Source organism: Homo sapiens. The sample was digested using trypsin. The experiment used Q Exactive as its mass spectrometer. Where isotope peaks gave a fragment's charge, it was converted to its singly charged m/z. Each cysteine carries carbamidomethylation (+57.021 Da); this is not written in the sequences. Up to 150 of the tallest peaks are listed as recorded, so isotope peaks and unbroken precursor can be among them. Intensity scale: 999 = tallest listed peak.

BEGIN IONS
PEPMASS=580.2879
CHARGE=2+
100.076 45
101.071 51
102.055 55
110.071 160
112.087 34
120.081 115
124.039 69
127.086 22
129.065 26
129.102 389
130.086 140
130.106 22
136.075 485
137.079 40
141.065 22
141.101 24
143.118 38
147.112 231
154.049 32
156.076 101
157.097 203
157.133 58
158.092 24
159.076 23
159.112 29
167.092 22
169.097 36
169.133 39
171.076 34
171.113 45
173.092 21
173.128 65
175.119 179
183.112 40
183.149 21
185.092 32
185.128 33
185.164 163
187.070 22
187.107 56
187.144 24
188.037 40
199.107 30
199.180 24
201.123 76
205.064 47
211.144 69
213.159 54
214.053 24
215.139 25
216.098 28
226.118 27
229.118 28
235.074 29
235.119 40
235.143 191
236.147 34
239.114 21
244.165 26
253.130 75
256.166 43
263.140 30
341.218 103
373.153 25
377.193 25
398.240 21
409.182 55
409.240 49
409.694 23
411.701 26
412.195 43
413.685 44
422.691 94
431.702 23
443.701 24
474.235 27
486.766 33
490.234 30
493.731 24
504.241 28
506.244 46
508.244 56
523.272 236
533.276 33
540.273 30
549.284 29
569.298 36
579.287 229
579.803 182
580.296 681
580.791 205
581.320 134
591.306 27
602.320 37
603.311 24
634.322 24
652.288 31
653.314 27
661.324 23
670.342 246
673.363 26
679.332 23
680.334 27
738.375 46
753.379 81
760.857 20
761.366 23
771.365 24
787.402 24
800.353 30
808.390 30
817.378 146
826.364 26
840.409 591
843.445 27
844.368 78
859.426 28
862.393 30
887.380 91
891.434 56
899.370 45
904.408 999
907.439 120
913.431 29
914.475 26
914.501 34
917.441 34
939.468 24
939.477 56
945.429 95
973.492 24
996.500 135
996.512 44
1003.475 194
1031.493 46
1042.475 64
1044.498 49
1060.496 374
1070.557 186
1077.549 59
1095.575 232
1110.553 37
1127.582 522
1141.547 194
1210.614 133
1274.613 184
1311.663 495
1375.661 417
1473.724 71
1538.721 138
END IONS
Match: VGVSM[Oxidation]FNRPH (confident)
Modifications: oxidation on M5; Elemental formula: C50H78N16O14S; Error: +0.7 ppm; Bonds covered: 8 of 9; Protein: Transmembrane protein 14C (TMEM14C, Q9P0S9); Position in protein: 103-112; Precursor neutral mass: 1158.561 Da; Order taken from the database: N7-R8
Ion assignments: H immonium (110.071), R-NH3 immonium (112.087), F immonium (120.081), a2 (129.102), a2 13C (130.106), y1 (156.076), b2 (157.097), y2-H2O (235.119), y2 (253.130), b3 (256.166), y7-H2O^2+ (443.701), b5 (490.234), y8-NH3^2+ (493.731), y4-NH3 (506.244), y4 (523.272), y5-NH3 (653.314), y5 (670.342), y6-CH4SO (753.379), y6-NH3 (800.353), y6 (817.378), y7-CH4SO (840.409), b8-CH4SO (843.445), y7-NH3 (887.380), y7 (904.408), b8 (907.439), y8-CH4SO (939.477), y9-CH4SO (996.500), y8 (1003.475), y9-H2O (1042.475), y9 (1060.496)